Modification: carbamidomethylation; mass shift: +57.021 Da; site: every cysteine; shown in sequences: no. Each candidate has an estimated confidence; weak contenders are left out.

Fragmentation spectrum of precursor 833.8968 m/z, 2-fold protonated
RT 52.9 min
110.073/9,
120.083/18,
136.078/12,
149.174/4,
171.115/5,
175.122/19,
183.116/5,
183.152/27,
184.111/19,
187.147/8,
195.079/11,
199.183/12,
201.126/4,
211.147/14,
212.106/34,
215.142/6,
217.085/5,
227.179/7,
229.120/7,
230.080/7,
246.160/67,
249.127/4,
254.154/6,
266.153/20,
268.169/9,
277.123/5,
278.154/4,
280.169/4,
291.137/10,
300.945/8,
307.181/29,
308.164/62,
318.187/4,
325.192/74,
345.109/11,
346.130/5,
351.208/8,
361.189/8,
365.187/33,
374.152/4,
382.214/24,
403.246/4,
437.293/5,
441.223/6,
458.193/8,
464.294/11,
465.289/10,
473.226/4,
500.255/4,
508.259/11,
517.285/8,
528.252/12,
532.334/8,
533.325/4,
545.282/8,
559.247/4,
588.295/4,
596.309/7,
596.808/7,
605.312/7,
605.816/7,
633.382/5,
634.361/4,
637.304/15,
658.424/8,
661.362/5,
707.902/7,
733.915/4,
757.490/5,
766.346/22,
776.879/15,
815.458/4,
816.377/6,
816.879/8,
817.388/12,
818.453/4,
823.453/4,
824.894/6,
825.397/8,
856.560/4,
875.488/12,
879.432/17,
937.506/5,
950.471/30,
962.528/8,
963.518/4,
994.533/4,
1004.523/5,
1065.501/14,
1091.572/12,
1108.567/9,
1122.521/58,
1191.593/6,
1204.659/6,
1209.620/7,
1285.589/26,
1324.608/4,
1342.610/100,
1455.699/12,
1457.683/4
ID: NPIGYGDALEEFDAR
Posterior probability: 0.90
PTMs: none
Calculated monoisotopic mass: 1665.7635 Da
Intensity explained: 67%
Backbone bonds with an ion: 14 of 14
Protein match: Phosphopentomutase (deoB, A0A1D2KBN2)
Residues: 296-310
Measured neutral mass: 1665.779 Da
Matched peaks:
ion	m/z
y12	1342.610
b3	325.192
y2	246.160
b3-17	308.164
y10	1122.521
b2	212.106
b4-17	365.187
y8	950.471
b3-18	307.181
int PI-28	183.152
y11	1285.589
b4	382.214
y6	766.346
a2	184.111
y1	175.122
F immonium	120.083
y7	879.432
y14^2+	776.879
y5	637.304
int PI	211.147
y9	1065.501
b5-17	528.252
Y immonium	136.078
y13	1455.699
y4	508.259
b2-17	195.079
int PIG	268.169
p-18^2+ iso1	825.397
a5	517.285
b5	545.282
y3	361.189
p-18^2+	824.894
int EF	277.123
int IG	171.115
int EF-28	249.127
y12-18	1324.608

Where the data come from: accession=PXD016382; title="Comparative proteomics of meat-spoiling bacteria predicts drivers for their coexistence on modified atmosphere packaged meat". Recorded for this sample: material: bacterial cells; medium: meat simulation medium; time: exponential growth phase. Digestion: trypsin. Fragmentation was carried out by HCD, with Q Exactive HF-X as the instrument.